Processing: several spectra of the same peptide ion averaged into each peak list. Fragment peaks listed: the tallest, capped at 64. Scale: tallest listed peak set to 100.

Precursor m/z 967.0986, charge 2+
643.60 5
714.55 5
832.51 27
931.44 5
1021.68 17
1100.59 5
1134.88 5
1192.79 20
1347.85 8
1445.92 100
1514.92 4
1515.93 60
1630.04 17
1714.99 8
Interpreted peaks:
* 643.60 = b4
* 714.55 = a5
* 1021.68 = y10
* 1134.88 = y11
* 1347.85 = y14
* 1515.93 = y16
Best hit: [iTRAQ8plex]-LAPGVGLAAPQIGVPLR
Posterior probability: 90%
Bonds covered: 5 of 16 | Protein: Peptide deformylase 1A, chloroplastic/mitochondrial (PDF1A, Q9FV53) | Position in protein: 121-137

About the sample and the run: Species sampled: Arabidopsis thaliana. Precursor fragmentation: CID. MS2 resolution: low (0.5 m/z tolerance).